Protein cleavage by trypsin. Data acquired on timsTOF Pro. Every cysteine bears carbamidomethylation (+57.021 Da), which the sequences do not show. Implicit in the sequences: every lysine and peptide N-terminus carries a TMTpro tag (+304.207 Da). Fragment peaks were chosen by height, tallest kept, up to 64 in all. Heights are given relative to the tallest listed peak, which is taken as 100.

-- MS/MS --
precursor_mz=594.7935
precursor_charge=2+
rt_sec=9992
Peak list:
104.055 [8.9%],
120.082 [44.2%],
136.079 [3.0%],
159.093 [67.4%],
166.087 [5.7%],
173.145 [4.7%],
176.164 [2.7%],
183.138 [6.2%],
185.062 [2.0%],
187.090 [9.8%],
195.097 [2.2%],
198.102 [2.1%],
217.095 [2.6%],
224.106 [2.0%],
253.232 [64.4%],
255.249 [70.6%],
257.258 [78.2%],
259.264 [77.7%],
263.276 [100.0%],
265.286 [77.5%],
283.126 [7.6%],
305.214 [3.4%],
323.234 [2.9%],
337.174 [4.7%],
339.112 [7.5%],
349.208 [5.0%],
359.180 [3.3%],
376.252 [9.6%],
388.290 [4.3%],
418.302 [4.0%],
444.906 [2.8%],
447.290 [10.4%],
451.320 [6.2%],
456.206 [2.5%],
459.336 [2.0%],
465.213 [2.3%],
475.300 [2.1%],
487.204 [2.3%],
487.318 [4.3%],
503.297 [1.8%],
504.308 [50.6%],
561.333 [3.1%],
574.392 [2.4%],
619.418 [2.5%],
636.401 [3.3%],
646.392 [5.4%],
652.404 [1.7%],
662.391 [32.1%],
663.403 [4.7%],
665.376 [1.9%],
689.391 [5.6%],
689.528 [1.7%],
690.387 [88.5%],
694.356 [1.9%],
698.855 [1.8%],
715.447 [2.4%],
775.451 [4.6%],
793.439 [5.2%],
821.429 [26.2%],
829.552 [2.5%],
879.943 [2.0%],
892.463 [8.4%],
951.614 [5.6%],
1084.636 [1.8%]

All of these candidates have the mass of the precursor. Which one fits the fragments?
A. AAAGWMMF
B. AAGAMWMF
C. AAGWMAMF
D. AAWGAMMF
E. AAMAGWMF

It is C, AAGWMAMF.

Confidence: 99%
Annotated peaks: y1 at 166.087, b1 at 376.252, b2 at 447.290, b3 at 504.308, b4 at 690.387, b5 at 821.429, b6 at 892.463, a4 at 662.391, a5 at 793.439, M immonium at 104.055, F immonium at 120.082, W immonium at 159.093, intact tag at 305.214